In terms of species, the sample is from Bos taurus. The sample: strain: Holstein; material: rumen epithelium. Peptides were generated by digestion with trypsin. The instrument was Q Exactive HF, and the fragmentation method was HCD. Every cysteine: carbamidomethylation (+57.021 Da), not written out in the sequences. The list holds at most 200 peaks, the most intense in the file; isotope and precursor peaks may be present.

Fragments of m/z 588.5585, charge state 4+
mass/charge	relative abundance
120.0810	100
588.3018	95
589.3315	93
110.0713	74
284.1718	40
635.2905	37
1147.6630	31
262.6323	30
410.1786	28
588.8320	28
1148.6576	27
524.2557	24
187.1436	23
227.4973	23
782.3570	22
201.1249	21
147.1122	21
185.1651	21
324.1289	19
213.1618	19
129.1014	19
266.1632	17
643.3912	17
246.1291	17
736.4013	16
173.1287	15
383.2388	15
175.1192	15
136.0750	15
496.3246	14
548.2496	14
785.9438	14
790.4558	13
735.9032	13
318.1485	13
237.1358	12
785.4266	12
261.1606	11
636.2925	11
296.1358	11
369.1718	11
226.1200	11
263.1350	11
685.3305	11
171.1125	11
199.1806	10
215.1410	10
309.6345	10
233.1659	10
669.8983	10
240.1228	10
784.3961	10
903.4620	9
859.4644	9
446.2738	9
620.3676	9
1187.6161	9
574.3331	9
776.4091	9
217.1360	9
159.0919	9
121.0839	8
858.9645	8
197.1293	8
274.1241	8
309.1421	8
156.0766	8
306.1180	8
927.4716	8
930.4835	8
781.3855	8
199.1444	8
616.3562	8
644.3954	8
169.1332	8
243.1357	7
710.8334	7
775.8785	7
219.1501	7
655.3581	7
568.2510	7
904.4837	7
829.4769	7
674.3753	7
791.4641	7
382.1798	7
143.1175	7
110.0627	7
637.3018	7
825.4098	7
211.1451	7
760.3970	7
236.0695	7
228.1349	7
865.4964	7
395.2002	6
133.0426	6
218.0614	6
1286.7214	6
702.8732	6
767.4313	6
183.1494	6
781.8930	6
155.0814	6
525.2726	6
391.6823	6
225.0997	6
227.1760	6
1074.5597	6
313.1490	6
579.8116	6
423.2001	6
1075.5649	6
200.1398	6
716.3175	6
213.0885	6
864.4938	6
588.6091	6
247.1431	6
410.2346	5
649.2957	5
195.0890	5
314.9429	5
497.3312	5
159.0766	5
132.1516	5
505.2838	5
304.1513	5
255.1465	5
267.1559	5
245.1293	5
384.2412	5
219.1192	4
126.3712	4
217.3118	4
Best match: TGHGGPQFVADHPFLFFIVHK
P(correct): 99%
Modified residues: none
Calculated mass: 2350.2011 Da
Precursor error: +1.6 ppm
Explained intensity: 41%
Cleavages seen: 13 of 20
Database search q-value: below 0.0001
Organism: Bos taurus
Measured neutral mass: 2350.205 Da
Assignments: 147.1122 [y1 +K], 284.1718 [y2 +H], 383.2388 [y3 +V], 496.3246 [y4 +I], 643.3912 [y5 +F], 790.4558 [y6 +F], 1147.6630 [y9 +PFL], 574.3331 [y9²⁺], 735.9032 [y12²⁺ +ADH], 785.4266 [y13²⁺ +V], 858.9645 [y14²⁺ +F], 159.0766 [b2 +TG], 296.1358 [b3 +H], 410.1786 [b5 +GG], 635.2905 [b7 +PQ], 318.1485 [b7²⁺], 782.3570 [b8 +F], 391.6823 [b8²⁺], 781.3855 [b15²⁺], 129.1014 [y1-H2O], 266.1632 [y2-H2O], 309.1421 [b7-H2O²⁺], 309.6345 [b7-NH3²⁺], 716.3175 [b14-NH3²⁺], 382.1798 [a5], 324.1289 [internal-ADH], 423.2001 [internal-VADH], 505.2838 [internal-PFLF], 110.0713 [imm H], 120.0810 [imm F], 121.0839 [imm F+i], 384.2412 [y3+i], 497.3312 [y4+i], 636.2925 [b7+i], 637.3018 [b7+2i], 644.3954 [y5+i], 736.4013 [y12²⁺+i], 781.8930 [b15²⁺+i], 791.4641 [y6+i], 859.4644 [y14²⁺+i], 1148.6576 [y9+i]